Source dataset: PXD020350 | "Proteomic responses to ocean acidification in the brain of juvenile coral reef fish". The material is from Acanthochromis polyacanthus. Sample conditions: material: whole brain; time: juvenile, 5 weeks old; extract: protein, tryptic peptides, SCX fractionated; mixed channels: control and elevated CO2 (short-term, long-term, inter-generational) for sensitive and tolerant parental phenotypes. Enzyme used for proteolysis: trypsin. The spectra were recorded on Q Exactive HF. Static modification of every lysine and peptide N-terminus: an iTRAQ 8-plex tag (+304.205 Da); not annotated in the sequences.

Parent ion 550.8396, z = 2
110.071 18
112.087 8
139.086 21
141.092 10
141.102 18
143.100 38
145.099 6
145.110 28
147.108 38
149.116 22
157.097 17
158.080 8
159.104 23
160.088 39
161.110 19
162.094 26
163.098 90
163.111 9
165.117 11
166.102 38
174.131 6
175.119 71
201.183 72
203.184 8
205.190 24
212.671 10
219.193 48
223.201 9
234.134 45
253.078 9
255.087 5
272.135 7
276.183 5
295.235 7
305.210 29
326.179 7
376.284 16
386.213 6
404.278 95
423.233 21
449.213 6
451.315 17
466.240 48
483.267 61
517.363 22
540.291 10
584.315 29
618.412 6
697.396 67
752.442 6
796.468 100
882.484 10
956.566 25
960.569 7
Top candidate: VLTPPNR - 99%
Modified residues: only the fixed ones
Molecular formula: C42[13C]7H85N14[15N]O13
Calculated mass: 1099.6656 Da
Intensity explained: 33%
Backbone bonds with an ion: 5 of 6
Annotation: 112.087 = R-NH3 immonium, 175.119 = y1, 272.135 = y2-NH3, 305.210 = whole tag, 376.284 = a1, 386.213 = y3, 404.278 = b1, 466.240 = y4-NH3, 483.267 = y4, 517.363 = b2, 584.315 = y5, 618.412 = b3, 697.396 = y6